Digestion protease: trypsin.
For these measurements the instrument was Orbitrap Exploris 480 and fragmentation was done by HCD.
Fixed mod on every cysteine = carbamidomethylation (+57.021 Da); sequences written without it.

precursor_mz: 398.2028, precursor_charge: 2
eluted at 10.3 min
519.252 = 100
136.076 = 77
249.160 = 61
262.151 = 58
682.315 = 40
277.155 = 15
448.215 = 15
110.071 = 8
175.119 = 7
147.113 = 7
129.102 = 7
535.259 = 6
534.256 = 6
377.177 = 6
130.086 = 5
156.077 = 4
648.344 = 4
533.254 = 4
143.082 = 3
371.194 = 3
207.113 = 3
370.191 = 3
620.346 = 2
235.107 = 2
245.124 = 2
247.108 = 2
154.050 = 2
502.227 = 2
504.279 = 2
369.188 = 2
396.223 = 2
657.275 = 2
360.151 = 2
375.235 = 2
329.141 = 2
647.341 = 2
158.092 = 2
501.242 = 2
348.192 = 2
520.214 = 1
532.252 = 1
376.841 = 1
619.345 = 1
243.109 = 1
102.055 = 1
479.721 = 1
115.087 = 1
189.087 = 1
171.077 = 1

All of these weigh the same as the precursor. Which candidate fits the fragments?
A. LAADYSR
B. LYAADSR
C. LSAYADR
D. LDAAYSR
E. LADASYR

B, which is LYAADSR. Matching b and y ions: 5 for A, 9 for B, 2 for C, 5 for D and 3 for E.

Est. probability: 0.99
Peak assignments: [(175.119, "y1"), (262.151, "y2"), (377.177, "y3"), (448.215, "y4"), (519.252, "y5"), (682.315, "y6"), (277.155, "b2"), (348.192, "b3"), (534.256, "b5"), (158.092, "y1-NH3"), (245.124, "y2-NH3"), (360.151, "y3-NH3"), (501.242, "y5-H2O"), (502.227, "y5-NH3"), (249.160, "a2"), (115.087, "int AA-CO"), (143.082, "int AA"), (207.113, "int YA-CO"), (235.107, "int YA"), (136.076, "Imm-Y")]